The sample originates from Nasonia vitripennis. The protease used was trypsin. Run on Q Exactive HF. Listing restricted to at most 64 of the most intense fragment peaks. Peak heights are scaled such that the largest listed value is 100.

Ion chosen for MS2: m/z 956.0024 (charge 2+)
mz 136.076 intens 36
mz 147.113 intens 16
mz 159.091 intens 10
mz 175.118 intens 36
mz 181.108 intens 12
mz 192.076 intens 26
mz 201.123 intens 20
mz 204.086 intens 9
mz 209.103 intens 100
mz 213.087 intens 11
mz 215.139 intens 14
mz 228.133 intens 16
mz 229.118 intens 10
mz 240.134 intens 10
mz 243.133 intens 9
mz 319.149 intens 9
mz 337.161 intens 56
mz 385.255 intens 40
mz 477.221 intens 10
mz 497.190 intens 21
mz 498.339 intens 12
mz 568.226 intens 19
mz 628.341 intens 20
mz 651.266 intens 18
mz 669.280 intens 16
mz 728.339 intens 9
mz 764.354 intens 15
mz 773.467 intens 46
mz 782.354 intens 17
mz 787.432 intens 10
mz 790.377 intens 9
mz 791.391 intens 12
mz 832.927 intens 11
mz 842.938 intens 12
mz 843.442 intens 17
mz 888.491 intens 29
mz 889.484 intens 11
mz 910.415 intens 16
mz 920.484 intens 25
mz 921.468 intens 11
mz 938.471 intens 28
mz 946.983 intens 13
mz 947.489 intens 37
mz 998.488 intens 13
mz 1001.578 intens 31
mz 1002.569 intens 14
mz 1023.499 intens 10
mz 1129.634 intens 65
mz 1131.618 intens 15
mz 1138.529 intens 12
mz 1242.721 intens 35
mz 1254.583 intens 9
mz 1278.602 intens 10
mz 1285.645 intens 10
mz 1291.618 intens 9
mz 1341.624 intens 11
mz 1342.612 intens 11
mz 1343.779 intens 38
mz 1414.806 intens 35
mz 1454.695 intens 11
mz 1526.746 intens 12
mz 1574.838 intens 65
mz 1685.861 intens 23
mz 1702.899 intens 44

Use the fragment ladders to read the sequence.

Precursor m/z 956.0024 at 2+ works out to 1909.990 Da neutral mass.

Take water plus a proton (19.018) as the start and read the y series from the C-terminus:
y1 175.118: +156.100 = R
y3 385.255: +210.137 = a gap that may be L/I + P (this step gives no order)
y4 498.339: +113.084 = L/I
y6 773.467: +275.128 = a gap that may be F + Q, or K + M(+15.99) (this step gives no order)
y7 888.491: +115.024 = D
y8 1001.578: +113.087 = L/I
y9 1129.634: +128.056 = Q
y10 1242.721: +113.087 = L/I
y11 1343.779: +101.058 = T
y12 1414.806: +71.027 = A
y13 1574.838: +160.032 = C(+57.02)
y14 1702.899: +128.061 = Q
Step from the last y ion to MH+: 208.10 = a gap that may be A + H (this step gives no order)

b series (read from the N-terminus; start 1.007, a proton):
b2 209.103: +208.096 = a gap that may be A + H (this step gives no order)
b3 337.161: +128.058 = Q
b4 497.190: +160.029 = C(+57.02)
b5 568.226: +71.036 = A
b6 669.280: +101.054 = T
b7 782.354: +113.074 = L/I
b8 910.415: +128.061 = Q
b9 1023.499: +113.084 = L/I
b10 1138.529: +115.030 = D
b 1526.746: +388.217 = a stretch that the mass alone does not identify
Final b -> MH+ less water: 366.24 = a stretch that the mass alone does not identify

These steps get as far as (208.096 Da)QC[Carbamidomethyl]ATLQLD(275.128 Da)L(210.137 Da)R, leaving the gaps open. Mass does not tell L from I, so L stands for either.

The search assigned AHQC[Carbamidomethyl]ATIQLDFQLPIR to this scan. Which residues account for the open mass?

208.096: AH, 208.096 by calculation
275.128: FQ, 275.127 by calculation
210.137: PI, 210.137 by calculation
The peptide's calculated mass is 1909.983 Da.

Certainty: confident, 99%
Ions assigned:
b2 209.103
y9 1129.634
y13 1574.838
b3 337.161
y6 773.467
y14 1702.899
y3 385.255
y11 1343.779
p-NH3++ 947.489
y1 175.118
y12 1414.806
y10 1242.721
y8 1001.578
y7 888.491
y15++ 920.484
y14-NH3 1685.861
b4 497.190
internal LD-CO 201.123
b5 568.226
b6-H2O 651.266
b7 782.354
y14-NH3++ 843.442
b8 910.415
b6 669.280
b7-H2O 764.354
internal TI 215.139
p-H2O++ 946.983
a2 181.108
b10 1138.529
b13 1526.746
y14-H2O++ 842.938
y4 498.339
b9 1023.499
internal LD 229.118
b3-H2O 319.149